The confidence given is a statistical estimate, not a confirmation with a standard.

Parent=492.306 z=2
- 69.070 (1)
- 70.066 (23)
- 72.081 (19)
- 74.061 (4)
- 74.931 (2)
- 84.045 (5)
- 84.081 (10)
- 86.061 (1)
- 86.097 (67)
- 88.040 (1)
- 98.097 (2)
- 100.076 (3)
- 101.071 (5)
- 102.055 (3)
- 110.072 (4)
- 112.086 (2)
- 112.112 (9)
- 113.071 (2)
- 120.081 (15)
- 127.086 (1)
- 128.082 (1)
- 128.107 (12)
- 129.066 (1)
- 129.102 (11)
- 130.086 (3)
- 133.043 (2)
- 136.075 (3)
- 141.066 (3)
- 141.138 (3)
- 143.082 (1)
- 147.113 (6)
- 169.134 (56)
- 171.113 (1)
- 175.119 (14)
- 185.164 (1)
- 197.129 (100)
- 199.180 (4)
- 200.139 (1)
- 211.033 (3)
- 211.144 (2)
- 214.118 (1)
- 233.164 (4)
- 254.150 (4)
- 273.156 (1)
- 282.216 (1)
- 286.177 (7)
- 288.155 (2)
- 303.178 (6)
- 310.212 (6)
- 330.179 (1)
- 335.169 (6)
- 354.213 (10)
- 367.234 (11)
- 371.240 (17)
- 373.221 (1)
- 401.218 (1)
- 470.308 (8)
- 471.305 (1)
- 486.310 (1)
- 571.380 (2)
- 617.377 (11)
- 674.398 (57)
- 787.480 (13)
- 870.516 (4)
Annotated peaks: 175.119 -> y(1)+ +R, 371.240 -> y(3)+ +PV, 470.308 -> y(4)+ +V, 617.377 -> y(5)+ +F, 674.398 -> y(6)+ +G, 787.480 -> y(7)+ +I, 197.129 -> b(2)+ +(+26)-LG, 310.212 -> b(3)+ +I, 367.234 -> b(4)+ +G, 354.213 -> y(3)-NH3+, 112.112 -> a(1)+, 169.134 -> a(2)+, 282.216 -> a(3)+, 171.113 -> int. GI, 401.218 -> int. GFVP, 70.066 -> imm P, 72.081 -> imm V, 86.097 -> imm L/I, 112.086 -> imm R-NH3, 120.081 -> imm F
First choice: (+26)-LGIGFVPVR, probability 0.80

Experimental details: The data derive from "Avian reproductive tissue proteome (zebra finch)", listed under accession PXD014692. The sample derives from Taeniopygia guttata. The sample: run type: fraction series; extract: RIPA buffer protein extract, SDS-PAGE in-gel tryptic digest. Digestion of the proteins employed trypsin. Mass spectrometer: Q Exactive. Fragmentation method: HCD.